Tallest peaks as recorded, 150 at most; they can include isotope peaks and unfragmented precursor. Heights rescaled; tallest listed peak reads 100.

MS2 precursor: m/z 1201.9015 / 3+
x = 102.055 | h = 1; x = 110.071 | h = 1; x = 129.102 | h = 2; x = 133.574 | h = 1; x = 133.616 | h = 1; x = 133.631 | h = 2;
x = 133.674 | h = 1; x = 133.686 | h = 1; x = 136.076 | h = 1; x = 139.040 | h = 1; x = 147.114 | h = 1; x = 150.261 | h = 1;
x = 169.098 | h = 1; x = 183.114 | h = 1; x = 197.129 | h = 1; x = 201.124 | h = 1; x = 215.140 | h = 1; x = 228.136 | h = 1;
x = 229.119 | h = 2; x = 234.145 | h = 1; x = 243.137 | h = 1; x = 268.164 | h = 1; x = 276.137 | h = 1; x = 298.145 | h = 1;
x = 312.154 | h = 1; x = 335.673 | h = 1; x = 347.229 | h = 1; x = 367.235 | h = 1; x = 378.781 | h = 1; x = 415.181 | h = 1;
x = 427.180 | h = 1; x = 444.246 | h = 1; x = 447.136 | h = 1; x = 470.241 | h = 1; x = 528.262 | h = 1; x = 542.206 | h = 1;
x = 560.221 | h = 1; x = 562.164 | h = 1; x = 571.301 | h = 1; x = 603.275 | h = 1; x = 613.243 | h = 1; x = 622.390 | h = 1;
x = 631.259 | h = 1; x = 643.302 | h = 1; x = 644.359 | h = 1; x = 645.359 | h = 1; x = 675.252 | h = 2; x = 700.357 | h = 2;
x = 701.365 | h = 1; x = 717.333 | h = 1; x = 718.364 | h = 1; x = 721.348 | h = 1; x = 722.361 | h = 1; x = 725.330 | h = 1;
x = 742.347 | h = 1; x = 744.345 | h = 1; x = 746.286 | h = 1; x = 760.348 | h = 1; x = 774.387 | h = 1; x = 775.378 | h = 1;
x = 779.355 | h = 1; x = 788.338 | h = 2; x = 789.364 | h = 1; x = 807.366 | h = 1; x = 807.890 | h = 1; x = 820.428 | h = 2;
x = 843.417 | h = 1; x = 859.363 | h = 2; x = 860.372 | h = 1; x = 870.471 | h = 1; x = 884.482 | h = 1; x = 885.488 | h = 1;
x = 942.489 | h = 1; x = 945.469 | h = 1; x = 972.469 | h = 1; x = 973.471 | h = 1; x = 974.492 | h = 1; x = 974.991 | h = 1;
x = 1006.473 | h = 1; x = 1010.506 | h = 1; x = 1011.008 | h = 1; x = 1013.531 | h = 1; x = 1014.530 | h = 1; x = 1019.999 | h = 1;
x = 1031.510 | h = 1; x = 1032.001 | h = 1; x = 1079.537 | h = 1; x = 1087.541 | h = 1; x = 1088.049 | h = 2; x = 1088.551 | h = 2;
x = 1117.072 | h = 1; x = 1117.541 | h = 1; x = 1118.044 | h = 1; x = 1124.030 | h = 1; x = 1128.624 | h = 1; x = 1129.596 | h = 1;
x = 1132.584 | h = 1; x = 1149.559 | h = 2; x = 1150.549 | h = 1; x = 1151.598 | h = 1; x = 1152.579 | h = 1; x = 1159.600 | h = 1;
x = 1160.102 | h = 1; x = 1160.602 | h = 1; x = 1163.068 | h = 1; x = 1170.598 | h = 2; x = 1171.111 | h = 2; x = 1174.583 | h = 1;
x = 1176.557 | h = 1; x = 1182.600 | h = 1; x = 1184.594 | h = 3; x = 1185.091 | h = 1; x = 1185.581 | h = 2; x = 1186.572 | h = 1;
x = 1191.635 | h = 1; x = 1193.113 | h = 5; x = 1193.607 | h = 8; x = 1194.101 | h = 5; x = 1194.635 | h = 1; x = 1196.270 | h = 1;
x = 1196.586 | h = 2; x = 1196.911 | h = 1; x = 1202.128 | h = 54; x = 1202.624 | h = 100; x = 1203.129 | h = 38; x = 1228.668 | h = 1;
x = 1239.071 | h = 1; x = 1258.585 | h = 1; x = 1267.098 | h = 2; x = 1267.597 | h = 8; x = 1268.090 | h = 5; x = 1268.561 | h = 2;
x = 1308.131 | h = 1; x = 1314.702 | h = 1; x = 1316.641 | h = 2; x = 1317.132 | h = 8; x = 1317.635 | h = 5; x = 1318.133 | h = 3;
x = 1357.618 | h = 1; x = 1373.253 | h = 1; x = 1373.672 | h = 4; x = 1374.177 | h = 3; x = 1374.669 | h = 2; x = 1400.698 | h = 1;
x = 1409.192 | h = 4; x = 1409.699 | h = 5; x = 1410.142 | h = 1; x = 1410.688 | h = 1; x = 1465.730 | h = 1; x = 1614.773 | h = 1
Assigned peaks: [(102.055, "E immonium"), (129.102, "y1-H2O"), (136.076, "Y immonium"), (147.114, "y1"), (201.124, "a2"), (229.119, "b2"), (312.154, "b3-H2O"), (347.229, "y3"), (427.180, "b4-H2O"), (542.206, "b5-H2O"), (560.221, "b5"), (675.252, "b6"), (721.348, "y7"), (788.338, "b7"), (807.366, "y15^2"), (820.428, "y8"), (859.363, "b8"), (860.372, "b8 iso1"), (972.469, "b9"), (973.471, "b9 iso1"), (1006.473, "y19^2"), (1152.579, "b22^2"), (1258.585, "y24-NH3^2"), (1267.098, "y24^2"), (1308.131, "y25-NH3^2"), (1316.641, "y25^2"), (1357.618, "y13")]
Matches:
1. LDTDDDLAIVGTEAYEGVIKQGDSYDVGN[Ammonia-loss]GYTVK | very weak, 35%
2. other | moderate, 65%
Measured neutral mass: 3602.683 Da

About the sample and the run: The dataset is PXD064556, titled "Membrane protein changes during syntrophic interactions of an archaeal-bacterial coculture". Organisms in this study: Nitratidesulfovibrio vulgaris str. Hildenborough and Methanococcus maripaludis S2. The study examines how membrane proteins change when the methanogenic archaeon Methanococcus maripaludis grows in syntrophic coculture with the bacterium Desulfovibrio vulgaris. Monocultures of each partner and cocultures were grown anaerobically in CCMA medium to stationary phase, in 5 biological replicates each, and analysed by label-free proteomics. The sample: treatment: monoculture; material: whole cells; medium: CCMA medium, anaerobic, 37 °C; time: stationary phase. Proteins were cut into peptides with trypsin. The instrument in this experiment was Orbitrap Exploris 480; ions were fragmented by HCD.